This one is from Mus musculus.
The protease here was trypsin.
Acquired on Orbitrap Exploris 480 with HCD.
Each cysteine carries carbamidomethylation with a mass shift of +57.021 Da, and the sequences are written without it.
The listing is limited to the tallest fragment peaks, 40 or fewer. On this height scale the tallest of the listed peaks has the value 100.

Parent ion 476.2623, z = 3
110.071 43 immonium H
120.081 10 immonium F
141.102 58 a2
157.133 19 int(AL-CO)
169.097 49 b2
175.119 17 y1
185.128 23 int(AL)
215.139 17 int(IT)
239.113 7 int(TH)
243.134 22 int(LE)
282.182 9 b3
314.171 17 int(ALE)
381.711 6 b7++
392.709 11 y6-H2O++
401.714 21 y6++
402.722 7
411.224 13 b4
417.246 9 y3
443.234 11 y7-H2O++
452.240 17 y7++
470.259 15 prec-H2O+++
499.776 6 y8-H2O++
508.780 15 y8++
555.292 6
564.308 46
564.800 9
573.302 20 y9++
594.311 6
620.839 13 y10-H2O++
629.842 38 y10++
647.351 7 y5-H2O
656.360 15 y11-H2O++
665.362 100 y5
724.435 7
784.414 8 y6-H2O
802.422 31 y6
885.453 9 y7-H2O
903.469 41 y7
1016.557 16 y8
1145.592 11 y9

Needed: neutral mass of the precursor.
The calculation (m/z − 1.00728) × 3 returns 1425.765 Da.

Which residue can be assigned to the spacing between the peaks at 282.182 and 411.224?
Delta = 129.042; match: glutamate (E) (residue mass 129.043).

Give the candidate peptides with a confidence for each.
PALEITHTFLER - high, 99%

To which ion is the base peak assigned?
The identity of the m/z 665.362 peak is y5: the last 5 residues (TFLER), charge 1+.

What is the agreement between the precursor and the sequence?
Calculation gives m/z 476.2611, hence an error of +2.4 ppm.

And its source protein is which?
Amine oxidase [flavin-containing] A (Maoa, Q64133), residues 482 to 493.

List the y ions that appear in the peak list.
y1, y3, y5, y6, y7, y8, y9 and y10.